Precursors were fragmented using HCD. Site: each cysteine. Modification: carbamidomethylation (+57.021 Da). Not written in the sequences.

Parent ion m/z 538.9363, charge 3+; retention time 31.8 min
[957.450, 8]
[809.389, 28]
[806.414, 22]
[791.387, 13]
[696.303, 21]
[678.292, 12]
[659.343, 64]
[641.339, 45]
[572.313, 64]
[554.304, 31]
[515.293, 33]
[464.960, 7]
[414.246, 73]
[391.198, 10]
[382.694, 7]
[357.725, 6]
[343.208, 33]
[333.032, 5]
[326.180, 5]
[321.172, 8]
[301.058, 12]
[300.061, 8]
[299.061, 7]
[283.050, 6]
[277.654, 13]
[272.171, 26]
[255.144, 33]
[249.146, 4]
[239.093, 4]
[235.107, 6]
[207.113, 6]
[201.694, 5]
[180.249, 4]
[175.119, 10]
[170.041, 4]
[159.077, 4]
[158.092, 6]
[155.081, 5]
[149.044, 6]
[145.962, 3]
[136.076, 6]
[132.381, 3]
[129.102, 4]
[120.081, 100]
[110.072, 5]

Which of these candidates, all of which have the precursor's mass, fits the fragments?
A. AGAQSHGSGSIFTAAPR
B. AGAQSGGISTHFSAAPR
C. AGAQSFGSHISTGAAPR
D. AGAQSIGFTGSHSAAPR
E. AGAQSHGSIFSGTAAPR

AGAQSHGSIFSGTAAPR, labeled E.

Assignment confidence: very high, 99%
Ion assignments: imm H at 110.072, imm F at 120.081, y1-NH3 at 158.092, internal GT at 159.077, y1 at 175.119, internal FS-CO at 207.113, internal FS at 235.107, y5-H2O²⁺ at 249.146, y2-NH3 at 255.144, y2 at 272.171, y6-H2O²⁺ at 277.654, y7-H2O²⁺ at 321.172, y3-NH3 at 326.180, y3 at 343.208, y4 at 414.246, y5 at 515.293, y6-H2O at 554.304, y6 at 572.313, y7-H2O at 641.339, y7 at 659.343, b8-H2O at 678.292, b8 at 696.303, b9-H2O at 791.387, y8 at 806.414, b9 at 809.389